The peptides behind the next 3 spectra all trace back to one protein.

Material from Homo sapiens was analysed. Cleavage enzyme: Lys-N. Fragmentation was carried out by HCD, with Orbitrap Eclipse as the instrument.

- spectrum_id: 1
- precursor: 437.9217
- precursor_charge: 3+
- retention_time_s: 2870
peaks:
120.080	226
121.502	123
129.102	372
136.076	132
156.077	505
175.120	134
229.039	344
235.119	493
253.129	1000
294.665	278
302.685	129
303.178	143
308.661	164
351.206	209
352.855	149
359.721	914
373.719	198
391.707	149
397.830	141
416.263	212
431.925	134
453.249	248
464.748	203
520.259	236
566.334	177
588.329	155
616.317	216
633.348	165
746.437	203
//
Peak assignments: 156.077 [y1 +H], 253.129 [y2 +P], 453.249 [y4 +SL], 566.334 [y5 +L], 633.348 [b5], 746.437 [b6 +L], 373.719 [b6^2], 235.119 [y2-H2O], 616.317 [b5-NH3], 308.661 [b5-NH3^2], 431.925 [precursor-H2O^3], 136.076 [imm(Y)]
Likeliest peptide: KARNYLLSLPH
Confidence: very strong

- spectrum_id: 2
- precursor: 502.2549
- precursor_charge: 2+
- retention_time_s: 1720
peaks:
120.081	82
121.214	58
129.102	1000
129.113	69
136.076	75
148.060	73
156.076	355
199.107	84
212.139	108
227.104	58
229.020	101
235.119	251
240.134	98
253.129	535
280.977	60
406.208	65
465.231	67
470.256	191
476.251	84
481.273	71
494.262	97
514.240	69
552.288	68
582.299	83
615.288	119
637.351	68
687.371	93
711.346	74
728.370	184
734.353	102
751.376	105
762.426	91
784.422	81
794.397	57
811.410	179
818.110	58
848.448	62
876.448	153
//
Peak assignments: 156.076 [y1 +H], 253.129 [y2 +P], 514.240 [y4 +FN], 615.288 [y5 +T], 728.370 [y6 +L], 751.376 [b6], 235.119 [y2-H2O], 711.346 [y6-NH3], 811.410 [y7-CH4SO], 212.139 [b2-CH4SO], 734.353 [b6-NH3], 470.256 [precursor-CH4SO^2], 476.251 [internal-LTFN], 120.081 [imm(F)]
Likeliest peptide: KM(ox)LTFNPH
Confidence: very strong

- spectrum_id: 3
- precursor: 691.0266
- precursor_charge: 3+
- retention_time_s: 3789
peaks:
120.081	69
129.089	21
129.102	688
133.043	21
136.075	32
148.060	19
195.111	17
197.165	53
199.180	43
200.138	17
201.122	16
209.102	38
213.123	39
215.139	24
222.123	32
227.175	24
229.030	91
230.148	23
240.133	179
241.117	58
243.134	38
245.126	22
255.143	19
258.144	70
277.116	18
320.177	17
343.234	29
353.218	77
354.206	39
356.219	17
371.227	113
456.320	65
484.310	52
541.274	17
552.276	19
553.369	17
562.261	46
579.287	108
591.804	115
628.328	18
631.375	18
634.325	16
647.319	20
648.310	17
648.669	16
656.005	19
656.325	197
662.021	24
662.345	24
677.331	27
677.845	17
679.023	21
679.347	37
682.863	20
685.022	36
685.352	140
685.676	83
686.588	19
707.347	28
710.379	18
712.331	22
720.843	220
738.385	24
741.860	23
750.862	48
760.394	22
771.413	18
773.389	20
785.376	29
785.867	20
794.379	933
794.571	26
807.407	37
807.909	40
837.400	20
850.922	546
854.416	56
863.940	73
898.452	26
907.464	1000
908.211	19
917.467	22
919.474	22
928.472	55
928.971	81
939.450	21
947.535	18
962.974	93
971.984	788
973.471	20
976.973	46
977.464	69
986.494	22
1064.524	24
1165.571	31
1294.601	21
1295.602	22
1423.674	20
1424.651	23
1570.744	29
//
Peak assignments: 579.287 [y5], 707.347 [y6 +Q], 854.416 [y7 +F], 541.274 [y9^2 +AR], 591.804 [y10^2 +T], 656.325 [y11^2 +E], 720.843 [y12^2 +E], 794.379 [y13^2 +F], 850.922 [y14^2 +I], 907.464 [y15^2 +L], 971.984 [y16^2 +E], 258.144 [b2 +KE], 371.227 [b3 +L], 484.310 [b4 +I], 631.375 [b5 +F], 682.863 [b11^2], 245.126 [y2-NH3], 562.261 [y5-NH3], 837.400 [y7-NH3], 1064.524 [y9-NH3], 1165.571 [y10-NH3], 1294.601 [y11-NH3], 647.319 [y11-H2O^2], 1423.674 [y12-NH3], 712.331 [y12-NH3^2], 1570.744 [y13-NH3], 785.376 [y13-H2O^2], 785.867 [y13-NH3^2], 898.452 [y15-H2O^2], 962.974 [y16-H2O^2], 240.133 [b2-H2O], 241.117 [b2-NH3], 353.218 [b3-H2O], 354.206 [b3-NH3], 973.471 [b8-NH3], 738.385 [b12-NH3^2], 230.148 [a2], 343.234 [a3], 456.320 [a4], 685.022 [precursor-H2O^3], 685.352 [precursor-NH3^3], 199.180 [internal-LI-CO], 215.139 [internal-EL-CO], 227.175 [internal-LI], 243.134 [internal-EL], 277.116 [internal-FE], 356.219 [internal-ELI], 120.081 [imm(F)], 136.075 [imm(Y)], 1295.602 [y11-NH3+i]
Likeliest peptide: KELIFEETARFQPGYRS
Confidence: very strong

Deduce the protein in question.
Mitogen-activated protein kinase 1 (MAPK1, P28482).

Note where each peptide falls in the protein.
KARNYLLSLPH (259-269), KMLTFNPH (292-299), KELIFEETARFQPGYRS (344-360).

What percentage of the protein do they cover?
Coverage 10% (36/360 residues).